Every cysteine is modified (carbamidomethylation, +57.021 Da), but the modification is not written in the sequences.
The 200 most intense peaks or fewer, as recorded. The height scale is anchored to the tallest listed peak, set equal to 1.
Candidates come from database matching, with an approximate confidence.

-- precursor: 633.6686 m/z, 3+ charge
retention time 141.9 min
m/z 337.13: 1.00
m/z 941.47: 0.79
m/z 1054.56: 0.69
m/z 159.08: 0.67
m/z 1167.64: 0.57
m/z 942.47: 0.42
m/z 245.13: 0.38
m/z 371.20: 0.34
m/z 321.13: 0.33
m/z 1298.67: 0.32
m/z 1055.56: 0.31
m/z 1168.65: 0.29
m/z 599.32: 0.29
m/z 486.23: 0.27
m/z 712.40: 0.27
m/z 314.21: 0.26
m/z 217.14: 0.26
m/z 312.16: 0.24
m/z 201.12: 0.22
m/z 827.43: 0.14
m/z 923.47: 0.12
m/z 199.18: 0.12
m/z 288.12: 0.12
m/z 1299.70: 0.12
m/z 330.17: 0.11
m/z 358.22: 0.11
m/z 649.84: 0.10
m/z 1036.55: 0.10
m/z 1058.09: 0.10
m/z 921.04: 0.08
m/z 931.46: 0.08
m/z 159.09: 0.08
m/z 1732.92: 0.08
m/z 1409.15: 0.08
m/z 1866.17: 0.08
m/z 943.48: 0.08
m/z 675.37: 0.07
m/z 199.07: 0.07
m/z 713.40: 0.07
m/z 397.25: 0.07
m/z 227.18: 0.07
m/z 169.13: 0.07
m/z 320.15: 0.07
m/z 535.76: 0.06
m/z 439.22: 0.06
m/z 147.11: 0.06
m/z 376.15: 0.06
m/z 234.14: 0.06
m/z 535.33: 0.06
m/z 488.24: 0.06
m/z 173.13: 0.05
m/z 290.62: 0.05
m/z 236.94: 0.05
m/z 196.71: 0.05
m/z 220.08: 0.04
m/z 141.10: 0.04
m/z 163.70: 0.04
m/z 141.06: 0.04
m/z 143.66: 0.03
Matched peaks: 147.11 (y1+ +K), 234.14 (y2+ +S), 371.20 (y3+ +H), 486.23 (y4+ +D), 599.32 (y5+ +L), 712.40 (y6+ +L), 827.43 (y7+ +D), 941.47 (y8+ +N), 1054.56 (y9+ +I), 1167.64 (y10+ +L), 1298.67 (y11+ +M), 649.84 (y11++), 159.08 (b2+ +SA), 288.12 (b3+ +E), 488.24 (b5+ +SL), 923.47 (y8-H2O+), 1036.55 (y9-H2O+), 141.06 (b2-H2O+), 173.13 (int(SL-CO)), 199.18 (int(LL-CO)), 201.12 (int(SL)), 217.14 (int(LM-CO)), 227.18 (int(LL)), 245.13 (int(LM)), 312.16 (int(ESL-H2O)), 314.21 (int(SLL)), 330.17 (int(ESL)), 358.22 (int(LLM)), 713.40 (y6+ isotope), 942.47 (y8+ isotope), 943.48 (y8+ 2nd isotope), 1055.56 (y9+ isotope), 1168.65 (y10+ isotope)
Proposed sequence: SAESLLMLINDLLDHSK - 0.99
Modifications: none | Share of listed intensity explained: 73% | Protein: Sensory/regulatory protein RpfC (B9G79_01855, A0A1Z3N4I9) | Taxon: Bdellovibrio bacteriovorus | Measured neutral mass: 1897.984 Da | Order not fixed by the main ion series: S1-A2, S4-L5

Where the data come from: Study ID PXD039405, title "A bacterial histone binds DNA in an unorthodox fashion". Sample details: organism: Bdellovibrio bacteriovorus; material: cells; extract: whole cell extract; method: Q Exactive, HCD, 120 min gradient. Enzyme used for proteolysis: trypsin. For these spectra the fragmentation method was HCD.